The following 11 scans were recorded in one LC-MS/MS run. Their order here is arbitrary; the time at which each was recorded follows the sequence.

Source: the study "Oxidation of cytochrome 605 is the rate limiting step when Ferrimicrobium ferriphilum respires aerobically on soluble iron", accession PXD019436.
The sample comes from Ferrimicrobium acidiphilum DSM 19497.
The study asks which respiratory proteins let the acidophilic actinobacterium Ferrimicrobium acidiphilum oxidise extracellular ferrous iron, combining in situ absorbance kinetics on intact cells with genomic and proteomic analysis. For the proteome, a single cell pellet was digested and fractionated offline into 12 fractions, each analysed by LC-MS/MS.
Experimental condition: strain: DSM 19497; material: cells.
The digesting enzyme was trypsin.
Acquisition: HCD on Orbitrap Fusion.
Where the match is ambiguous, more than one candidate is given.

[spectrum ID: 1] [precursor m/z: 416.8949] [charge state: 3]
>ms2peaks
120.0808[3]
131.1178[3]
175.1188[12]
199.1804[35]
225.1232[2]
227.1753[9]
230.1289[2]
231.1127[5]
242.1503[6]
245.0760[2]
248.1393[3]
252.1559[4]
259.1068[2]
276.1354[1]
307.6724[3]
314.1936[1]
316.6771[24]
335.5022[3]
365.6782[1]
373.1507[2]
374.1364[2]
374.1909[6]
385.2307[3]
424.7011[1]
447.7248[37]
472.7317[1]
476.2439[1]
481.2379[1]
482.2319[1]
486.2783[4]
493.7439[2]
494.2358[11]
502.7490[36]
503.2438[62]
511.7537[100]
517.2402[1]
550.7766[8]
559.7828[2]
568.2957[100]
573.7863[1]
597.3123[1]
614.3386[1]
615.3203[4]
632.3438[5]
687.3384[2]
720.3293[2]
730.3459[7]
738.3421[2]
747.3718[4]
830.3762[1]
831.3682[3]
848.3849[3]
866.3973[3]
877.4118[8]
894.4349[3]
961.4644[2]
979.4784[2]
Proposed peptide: ILQFDETARR
Probability: 99%
Other candidates: none in contention
Identified fragments:
120.0808,F immonium
175.1188,y1
199.1804,a2
227.1753,b2
242.1503,LQ internal
245.0760,DE internal
248.1393,QF-CO internal
252.1559,y4^2+
276.1354,QF internal
307.6724,y5-H2O^2+
314.1936,y2-NH3
316.6771,y5^2+
365.6782,y6-NH3^2+
374.1909,y6^2+
385.2307,y3-NH3
447.7248,y7^2+
486.2783,y4-NH3
502.7490,y8-H2O^2+
503.2438,y8-NH3^2+
511.7537,y8^2+
559.7828,y9-NH3^2+
568.2957,y9^2+
614.3386,y5-H2O
615.3203,y5-NH3
632.3438,y5
730.3459,y6-NH3
747.3718,y6
877.4118,y7-NH3
894.4349,y7
RT: 23.5 min

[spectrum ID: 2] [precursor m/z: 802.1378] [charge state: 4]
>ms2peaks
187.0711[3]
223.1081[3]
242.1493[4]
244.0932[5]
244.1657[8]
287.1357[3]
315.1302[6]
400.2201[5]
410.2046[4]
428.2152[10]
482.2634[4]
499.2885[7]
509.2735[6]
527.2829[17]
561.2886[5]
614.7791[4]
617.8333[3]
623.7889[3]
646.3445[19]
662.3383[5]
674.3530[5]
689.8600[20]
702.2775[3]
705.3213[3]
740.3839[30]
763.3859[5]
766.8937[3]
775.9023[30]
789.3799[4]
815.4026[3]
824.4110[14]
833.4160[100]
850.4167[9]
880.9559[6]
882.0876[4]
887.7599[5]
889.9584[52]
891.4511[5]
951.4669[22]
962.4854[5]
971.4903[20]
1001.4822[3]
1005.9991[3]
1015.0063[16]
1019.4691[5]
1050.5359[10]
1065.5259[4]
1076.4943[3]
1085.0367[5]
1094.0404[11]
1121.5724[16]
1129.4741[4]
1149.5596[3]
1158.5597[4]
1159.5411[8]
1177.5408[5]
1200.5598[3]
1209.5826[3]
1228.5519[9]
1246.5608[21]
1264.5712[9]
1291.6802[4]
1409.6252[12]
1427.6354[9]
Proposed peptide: GEGALVFDTEGTSYLDATSGIAVTSTGHSHPK
Probability: 99%
Other candidates: none in contention
Identified fragments:
187.0711,b2
242.1493,GAL internal
244.0932,b3
244.1657,y2
287.1357,a4
315.1302,b4
400.2201,a5
410.2046,b5-H2O
428.2152,b5
499.2885,a6
509.2735,b6-H2O
527.2829,b6
561.2886,y11^2+
617.8333,y12^2+
646.3445,y13^2+
662.3383,y6
674.3530,b7
689.8600,y14^2+
740.3839,y15^2+
763.3859,y7
766.8937,y16-H2O^2+
775.9023,y16^2+
789.3799,b8
824.4110,y17-H2O^2+
833.4160,y17^2+
850.4167,y8
880.9559,y18-H2O^2+
889.9584,y18^2+
951.4669,y9
962.4854,y19-H2O^2+
971.4903,y19^2+
1005.9991,y20-H2O^2+
1015.0063,y20^2+
1019.4691,b10
1050.5359,y10
1065.5259,y21^2+
1076.4943,b11
1085.0367,y22-H2O^2+
1094.0404,y22^2+
1121.5724,y11
1149.5596,y23-H2O^2+
1158.5597,y23^2+
1177.5408,b12
1246.5608,b13-H2O
1264.5712,b13
1291.6802,y13
1409.6252,b14-H2O
1427.6354,b14
RT: 33.7 min

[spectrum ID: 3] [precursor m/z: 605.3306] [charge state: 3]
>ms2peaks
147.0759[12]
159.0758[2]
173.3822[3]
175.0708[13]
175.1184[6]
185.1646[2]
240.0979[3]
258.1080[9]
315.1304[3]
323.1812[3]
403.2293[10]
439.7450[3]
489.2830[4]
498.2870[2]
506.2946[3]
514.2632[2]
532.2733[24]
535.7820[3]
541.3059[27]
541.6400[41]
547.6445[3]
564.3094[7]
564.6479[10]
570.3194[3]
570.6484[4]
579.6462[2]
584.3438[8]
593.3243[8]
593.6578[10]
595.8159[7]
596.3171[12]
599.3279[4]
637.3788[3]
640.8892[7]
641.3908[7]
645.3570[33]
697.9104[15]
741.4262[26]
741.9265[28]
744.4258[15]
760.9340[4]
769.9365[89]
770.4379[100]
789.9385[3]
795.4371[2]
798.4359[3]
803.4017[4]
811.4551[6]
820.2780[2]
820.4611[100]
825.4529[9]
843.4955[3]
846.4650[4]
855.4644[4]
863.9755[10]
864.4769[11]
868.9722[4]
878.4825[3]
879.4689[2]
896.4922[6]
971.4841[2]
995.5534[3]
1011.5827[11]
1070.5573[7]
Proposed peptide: SSTGSNLRPAVVLEVER
Probability: 99%
Other candidates: none in contention
Identified fragments:
147.0759,a2
159.0758,TG internal
175.0708,b2
175.1184,y1
258.1080,b3-H2O
315.1304,b4-H2O
323.1812,y5^2+
403.2293,y3
506.2946,y9^2+
514.2632,y4-H2O
532.2733,y4
535.7820,b11^2+
584.3438,y10^2+
599.3279,p-H2O^3+
640.8892,y11^2+
641.3908,y11^2+ M+1
645.3570,y5
697.9104,y12^2+
741.4262,y13^2+
741.9265,y13^2+ M+1
744.4258,y6
760.9340,y14-H2O^2+
769.9365,y14^2+
770.4379,y14^2+ M+1
803.4017,b8
811.4551,y15-H2O^2+
820.4611,y15^2+
843.4955,y7
855.4644,y16-NH3^2+
863.9755,y16^2+
864.4769,y16^2+ M+1
971.4841,b10
1011.5827,y9
1070.5573,b11
RT: 28.6 min

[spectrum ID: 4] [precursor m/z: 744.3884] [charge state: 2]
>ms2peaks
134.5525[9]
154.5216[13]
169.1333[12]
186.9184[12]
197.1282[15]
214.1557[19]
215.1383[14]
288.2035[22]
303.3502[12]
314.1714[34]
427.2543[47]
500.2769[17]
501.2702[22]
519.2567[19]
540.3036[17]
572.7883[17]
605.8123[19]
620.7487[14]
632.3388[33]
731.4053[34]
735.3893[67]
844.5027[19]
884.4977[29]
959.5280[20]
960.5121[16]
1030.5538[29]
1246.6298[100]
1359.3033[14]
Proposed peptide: QISEADLVLTGEGR
Probability: 99%
Other candidates: none in contention
Identified fragments:
197.1282,LT-H2O internal
214.1557,a2
215.1383,LT internal
519.2567,y5
632.3388,y6
731.4053,y7
735.3893,p-H2O^2+
844.5027,y8
959.5280,y9
1030.5538,y10
1246.6298,y12
RT: 32.2 min

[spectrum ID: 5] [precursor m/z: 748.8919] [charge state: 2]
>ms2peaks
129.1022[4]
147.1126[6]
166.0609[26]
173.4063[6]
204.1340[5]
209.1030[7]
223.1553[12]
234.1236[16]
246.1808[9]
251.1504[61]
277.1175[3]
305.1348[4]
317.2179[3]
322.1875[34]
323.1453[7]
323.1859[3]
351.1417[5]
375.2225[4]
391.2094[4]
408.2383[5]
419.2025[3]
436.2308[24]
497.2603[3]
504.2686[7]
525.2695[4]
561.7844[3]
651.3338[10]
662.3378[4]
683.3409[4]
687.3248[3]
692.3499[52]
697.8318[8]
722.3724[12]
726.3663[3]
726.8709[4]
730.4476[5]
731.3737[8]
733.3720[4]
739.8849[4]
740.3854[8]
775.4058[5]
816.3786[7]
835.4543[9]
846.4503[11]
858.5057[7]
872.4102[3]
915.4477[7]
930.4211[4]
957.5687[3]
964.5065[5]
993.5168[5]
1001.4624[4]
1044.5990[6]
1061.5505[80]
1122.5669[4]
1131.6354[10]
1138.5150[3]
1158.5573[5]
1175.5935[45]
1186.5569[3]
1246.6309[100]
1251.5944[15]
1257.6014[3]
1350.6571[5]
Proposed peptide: IHANPELAFEEVK
Probability: 99%
Other candidates: none in contention
Identified fragments:
129.1022,y1-H2O
147.1126,y1
209.1030,HA internal
223.1553,a2
246.1808,y2
251.1504,b2
277.1175,FE internal
322.1875,b3
323.1453,HAN internal
375.2225,y3
408.2383,a4
419.2025,b4-NH3
436.2308,b4
497.2603,b9^2+
504.2686,y4
561.7844,b10^2+
651.3338,y5
683.3409,y12-H2O^2+
692.3499,y12^2+
722.3724,y6
739.8849,p-H2O^2+
740.3854,p-NH3^2+
775.4058,b7
835.4543,y7
846.4503,b8
964.5065,y8
993.5168,b9
1061.5505,y9
1122.5669,b10
1158.5573,y10-NH3
1175.5935,y10
1246.6309,y11
1251.5944,b11
1350.6571,b12
RT: 29.4 min

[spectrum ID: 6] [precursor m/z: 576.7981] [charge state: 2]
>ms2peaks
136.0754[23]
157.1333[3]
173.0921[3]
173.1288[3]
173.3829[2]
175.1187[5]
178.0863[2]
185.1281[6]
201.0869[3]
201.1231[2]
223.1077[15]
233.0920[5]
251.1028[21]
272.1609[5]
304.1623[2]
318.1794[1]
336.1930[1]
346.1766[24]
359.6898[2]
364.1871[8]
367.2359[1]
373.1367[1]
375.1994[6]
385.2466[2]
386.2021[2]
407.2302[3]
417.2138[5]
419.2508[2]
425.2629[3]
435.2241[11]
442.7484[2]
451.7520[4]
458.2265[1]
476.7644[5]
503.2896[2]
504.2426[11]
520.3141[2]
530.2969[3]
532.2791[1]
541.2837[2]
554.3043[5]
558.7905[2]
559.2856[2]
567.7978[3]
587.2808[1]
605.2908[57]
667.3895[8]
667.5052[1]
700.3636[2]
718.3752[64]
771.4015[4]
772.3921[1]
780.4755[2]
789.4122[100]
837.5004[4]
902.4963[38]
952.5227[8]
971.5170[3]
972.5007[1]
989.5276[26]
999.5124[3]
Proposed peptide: YSIALTEAER
Probability: 99%
Other candidates: none in contention
Identified fragments:
136.0754,Y immonium
157.1333,IA-CO internal
173.0921,EA-CO internal
173.1288,SI-CO internal
175.1187,y1
185.1281,IA internal
201.0869,EA internal
201.1231,SI internal
223.1077,a2
233.0920,b2-H2O
251.1028,b2
272.1609,SIA internal
304.1623,y2
336.1930,a3
346.1766,b3-H2O
359.6898,y6^2+
364.1871,b3
375.1994,y3
385.2466,SIAL internal
386.2021,y7-H2O^2+
407.2302,a4
417.2138,b4-H2O
435.2241,b4
442.7484,y8-H2O^2+
451.7520,y8^2+
504.2426,y4
530.2969,b5-H2O
567.7978,p-H2O^2+
587.2808,y5-H2O
605.2908,y5
700.3636,y6-H2O
718.3752,y6
771.4015,y7-H2O
772.3921,y7-NH3
789.4122,y7
902.4963,y8
971.5170,y9-H2O
972.5007,y9-NH3
989.5276,y9
RT: 28.2 min

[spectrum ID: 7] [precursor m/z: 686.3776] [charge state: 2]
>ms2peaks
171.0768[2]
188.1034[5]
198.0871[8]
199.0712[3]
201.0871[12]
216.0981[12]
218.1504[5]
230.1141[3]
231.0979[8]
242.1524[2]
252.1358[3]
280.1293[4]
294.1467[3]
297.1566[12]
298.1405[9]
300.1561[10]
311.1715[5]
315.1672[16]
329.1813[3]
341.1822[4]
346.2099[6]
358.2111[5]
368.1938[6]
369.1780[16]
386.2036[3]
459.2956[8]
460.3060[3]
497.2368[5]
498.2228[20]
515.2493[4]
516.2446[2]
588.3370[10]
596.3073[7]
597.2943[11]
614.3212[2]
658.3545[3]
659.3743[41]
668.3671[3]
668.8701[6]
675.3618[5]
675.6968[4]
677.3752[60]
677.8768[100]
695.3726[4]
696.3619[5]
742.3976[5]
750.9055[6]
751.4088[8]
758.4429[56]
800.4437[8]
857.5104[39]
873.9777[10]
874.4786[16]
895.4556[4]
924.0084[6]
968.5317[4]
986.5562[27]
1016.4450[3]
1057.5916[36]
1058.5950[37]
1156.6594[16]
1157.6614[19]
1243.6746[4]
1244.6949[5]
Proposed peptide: QSVAEVVAELQAK
Probability: 99%
Other candidates: none in contention
Identified fragments:
188.1034,a2
198.0871,b2-H2O
199.0712,b2-NH3
201.0871,AE internal
216.0981,b2
218.1504,y2
242.1524,LQ internal
297.1566,b3-H2O
298.1405,b3-NH3
300.1561,VAE internal
315.1672,b3
329.1813,y3-NH3
346.2099,y3
358.2111,a4
368.1938,b4-H2O
369.1780,b4-NH3
386.2036,b4
459.2956,y4
497.2368,b5-H2O
498.2228,b5-NH3
515.2493,b5
588.3370,y5
596.3073,b6-H2O
597.2943,b6-NH3
614.3212,b6
659.3743,y6
677.3752,p-H2O^2+
695.3726,b7-H2O
696.3619,b7-NH3
758.4429,y7
857.5104,y8
895.4556,b9-H2O
986.5562,y9
1057.5916,y10
1058.5950,y10 M+1
1156.6594,y11
1157.6614,y11 M+1
RT: 35.9 min

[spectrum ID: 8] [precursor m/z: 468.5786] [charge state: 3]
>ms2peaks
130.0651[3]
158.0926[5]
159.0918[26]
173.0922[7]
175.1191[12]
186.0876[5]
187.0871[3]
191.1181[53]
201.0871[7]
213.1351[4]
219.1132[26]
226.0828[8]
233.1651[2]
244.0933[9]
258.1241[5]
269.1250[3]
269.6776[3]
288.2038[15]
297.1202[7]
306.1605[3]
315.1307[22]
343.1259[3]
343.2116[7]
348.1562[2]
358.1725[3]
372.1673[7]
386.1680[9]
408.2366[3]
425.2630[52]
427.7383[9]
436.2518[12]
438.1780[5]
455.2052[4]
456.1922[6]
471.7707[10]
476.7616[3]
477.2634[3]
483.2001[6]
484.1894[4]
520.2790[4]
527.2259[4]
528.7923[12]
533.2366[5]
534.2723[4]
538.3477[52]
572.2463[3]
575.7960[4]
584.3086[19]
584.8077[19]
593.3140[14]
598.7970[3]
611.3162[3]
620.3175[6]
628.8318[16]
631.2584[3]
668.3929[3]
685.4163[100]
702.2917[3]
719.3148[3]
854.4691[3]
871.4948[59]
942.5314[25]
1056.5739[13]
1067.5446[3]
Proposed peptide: FAENAWFIHLR
Probability: 99%
Other candidates: none in contention
Identified fragments:
158.0926,y1-NH3
159.0918,W immonium
173.0922,AE-CO internal
175.1191,y1
186.0876,NA internal
191.1181,a2
201.0871,AE internal
213.1351,y3^2+
219.1132,b2
226.0828,EN-H2O internal
244.0933,EN internal
258.1241,AW internal
269.6776,y4^2+
288.2038,y2
297.1202,AEN-H2O internal
315.1307,AEN internal
343.2116,y5^2+
348.1562,b3
372.1673,NAW internal
386.1680,AENA internal
408.2366,y3-NH3
425.2630,y3
427.7383,y6-NH3^2+
436.2518,y6^2+
471.7707,y7^2+
520.2790,y8-NH3^2+
528.7923,y8^2+
533.2366,b5
538.3477,y4
584.3086,y9-H2O^2+
584.8077,y9-H2O^2+ M+1
593.3140,y9^2+
620.3175,y10-NH3^2+
628.8318,y10^2+
668.3929,y5-NH3
685.4163,y5
702.2917,b6-NH3
719.3148,b6
854.4691,y6-NH3
871.4948,y6
942.5314,y7
1056.5739,y8
RT: 38.1 min

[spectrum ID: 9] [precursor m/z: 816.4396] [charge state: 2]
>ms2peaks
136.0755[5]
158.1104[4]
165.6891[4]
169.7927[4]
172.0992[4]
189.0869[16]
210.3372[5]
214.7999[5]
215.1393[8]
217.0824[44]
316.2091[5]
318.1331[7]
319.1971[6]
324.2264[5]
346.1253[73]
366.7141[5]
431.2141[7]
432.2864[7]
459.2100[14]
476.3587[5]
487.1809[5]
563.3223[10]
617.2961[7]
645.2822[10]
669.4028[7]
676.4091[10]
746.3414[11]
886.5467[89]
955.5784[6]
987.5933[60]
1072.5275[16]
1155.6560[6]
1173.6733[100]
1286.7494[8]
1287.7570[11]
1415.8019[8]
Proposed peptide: SEEIWTPILMLTAK
Probability: 99%
Other candidates: none in contention
Identified fragments:
189.0869,a2
215.1393,LT internal
217.0824,b2
318.1331,a3
319.1971,y3
324.2264,PIL internal
346.1253,b3
431.2141,a4
432.2864,y4
459.2100,b4
563.3223,y5
669.4028,PILMLT internal
676.4091,y6
746.3414,b6
886.5467,y8
987.5933,y9
1155.6560,y10-H2O
1173.6733,y10
1286.7494,y11
1287.7570,y11 M+1
1415.8019,y12
RT: 48.6 min

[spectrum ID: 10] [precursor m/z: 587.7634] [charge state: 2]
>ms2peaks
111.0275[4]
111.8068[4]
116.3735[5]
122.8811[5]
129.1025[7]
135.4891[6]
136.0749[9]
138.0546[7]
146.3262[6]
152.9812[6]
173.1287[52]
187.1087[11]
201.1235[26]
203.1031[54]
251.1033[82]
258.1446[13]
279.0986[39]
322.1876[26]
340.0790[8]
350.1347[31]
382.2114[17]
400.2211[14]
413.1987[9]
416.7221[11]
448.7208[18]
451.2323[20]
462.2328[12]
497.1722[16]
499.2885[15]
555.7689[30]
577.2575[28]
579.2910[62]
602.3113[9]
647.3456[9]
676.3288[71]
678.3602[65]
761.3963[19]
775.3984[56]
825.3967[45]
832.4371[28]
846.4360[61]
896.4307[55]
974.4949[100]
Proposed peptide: DYAM[Oxidation]VQEFR
Probability: 99%
Other candidates: none in contention
Identified fragments:
136.0749,Y immonium
251.1033,a2
279.0986,b2
322.1876,y2
350.1347,b3
413.1987,y6^2+
416.7221,y7-CH4SO^2+
448.7208,y7^2+
451.2323,y3
497.1722,b4
555.7689,p-CH4SO^2+
579.2910,y4
678.3602,y5
761.3963,y6-CH4SO
825.3967,y6
832.4371,y7-CH4SO
896.4307,y7
Likely co-fragmented peptide: SLGAAVVDEASR [z=2] - b2 201.1235, b3 258.1446, b5 400.2211, y4 462.2328, b6 499.2885, y5 577.2575, y6 676.3288, y7 775.3984, y8 846.4360, y10 974.4949
RT: 28.2 min

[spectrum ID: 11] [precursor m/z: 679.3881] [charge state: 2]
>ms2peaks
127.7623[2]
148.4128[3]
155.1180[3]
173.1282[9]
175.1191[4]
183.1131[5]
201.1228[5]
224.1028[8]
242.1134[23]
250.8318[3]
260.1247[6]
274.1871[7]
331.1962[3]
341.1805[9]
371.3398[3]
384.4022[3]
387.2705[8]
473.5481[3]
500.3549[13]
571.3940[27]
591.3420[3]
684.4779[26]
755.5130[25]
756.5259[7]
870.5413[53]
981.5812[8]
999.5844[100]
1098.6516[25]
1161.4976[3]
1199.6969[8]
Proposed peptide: ASTVEDALALLVR
Probability: 99%
Other candidates: none in contention
Identified fragments:
173.1282,TV-CO internal
175.1191,y1
183.1131,TV-H2O internal
201.1228,TV internal
242.1134,b3-H2O
260.1247,b3
274.1871,y2
341.1805,b4-H2O
387.2705,y3
500.3549,y4
571.3940,y5
591.3420,y11-H2O^2+
684.4779,y6
755.5130,y7
870.5413,y8
981.5812,y9-H2O
999.5844,y9
1098.6516,y10
1199.6969,y11
RT: 49.3 min